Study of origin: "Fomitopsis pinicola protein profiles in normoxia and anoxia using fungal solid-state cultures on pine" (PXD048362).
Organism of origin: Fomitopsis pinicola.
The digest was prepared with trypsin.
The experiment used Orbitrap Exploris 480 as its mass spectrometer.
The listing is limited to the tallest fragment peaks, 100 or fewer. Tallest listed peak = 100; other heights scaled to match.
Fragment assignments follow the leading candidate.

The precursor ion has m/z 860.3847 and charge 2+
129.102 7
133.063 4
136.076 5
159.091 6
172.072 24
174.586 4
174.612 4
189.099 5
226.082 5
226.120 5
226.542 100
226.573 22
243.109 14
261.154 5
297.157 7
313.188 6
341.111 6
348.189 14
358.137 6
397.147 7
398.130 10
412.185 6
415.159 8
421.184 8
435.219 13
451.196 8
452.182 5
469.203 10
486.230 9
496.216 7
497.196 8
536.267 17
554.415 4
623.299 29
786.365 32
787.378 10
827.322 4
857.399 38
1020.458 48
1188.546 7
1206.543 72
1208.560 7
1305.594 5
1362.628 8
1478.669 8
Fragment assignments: 129.10 is y1-H2O+; 136.08 is Y immonium; 159.09 is W immonium; 172.07 is b2+; 226.08 is b3-NH3+; 243.11 is b3+; 261.15 is y3+; 341.11 is b4-NH3+; 348.19 is y4+; 358.14 is b4+; 397.15 is b5-H2O+; 398.13 is b5-NH3+; 415.16 is b5+; 421.18 is internal WYA; 435.22 is y5+; 496.22 is b6-H2O+; 497.20 is b6-NH3+; 536.27 is y6+; 623.30 is y7+; 786.37 is y8+; 857.40 is y9+; 1020.46 is y10+; 1188.55 is y11-H2O+; 1206.54 is y11+; 1305.59 is y12+; 1362.63 is y13+
Plausible peptides:
- NGADGVWYAYSTSSGGK (very strong, 99%)
Modifications: none; Molecular formula: C75H106N20O27; Intensity explained: 64%; Cleavages seen: 13 of 16; Neutral mass: 1718.755 Da